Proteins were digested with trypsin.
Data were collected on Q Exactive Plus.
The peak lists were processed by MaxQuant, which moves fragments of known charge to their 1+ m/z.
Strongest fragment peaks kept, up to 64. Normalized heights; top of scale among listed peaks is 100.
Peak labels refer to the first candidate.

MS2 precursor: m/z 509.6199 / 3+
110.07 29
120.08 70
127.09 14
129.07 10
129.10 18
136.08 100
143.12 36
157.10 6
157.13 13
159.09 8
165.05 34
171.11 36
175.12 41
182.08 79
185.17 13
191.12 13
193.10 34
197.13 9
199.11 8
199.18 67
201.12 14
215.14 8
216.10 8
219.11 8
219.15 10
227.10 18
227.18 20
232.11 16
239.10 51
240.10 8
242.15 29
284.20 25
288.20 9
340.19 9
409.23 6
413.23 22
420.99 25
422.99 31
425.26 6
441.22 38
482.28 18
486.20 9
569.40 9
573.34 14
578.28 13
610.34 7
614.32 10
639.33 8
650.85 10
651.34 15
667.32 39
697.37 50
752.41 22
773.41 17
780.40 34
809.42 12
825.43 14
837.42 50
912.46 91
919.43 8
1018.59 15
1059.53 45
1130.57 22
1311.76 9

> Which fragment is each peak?
175.12 → y1+ +R
288.20 → y2+ +L
425.26 → y3+ +H
482.28 → y4+ +G
610.34 → y5+ +Q
697.37 → y6+ +S
825.43 → y7+ +Q
912.46 → y8+ +S
1059.53 → y9+ +F
1130.57 → y10+ +A
650.85 → y12++ +GL
227.18 → b2+ +LL
284.20 → b3+ +G
340.19 → y6-H2O++
199.18 → a2+
242.15 → int GLA
110.07 → imm(H)
120.08 → imm(F)

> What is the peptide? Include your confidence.
LLGLAFSQSQGHLR (0.99)

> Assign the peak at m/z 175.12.
m/z 175.12 represents y1+, namely the last residue (R), charge 1+.

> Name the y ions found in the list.
y1, y2, y3, y4, y5, y6, y7, y8, y9, y10 and y12.

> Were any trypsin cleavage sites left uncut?
Missed cleavages: none.

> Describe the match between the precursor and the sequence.
A theoretical m/z of 509.6194 puts the error at +0.9 ppm.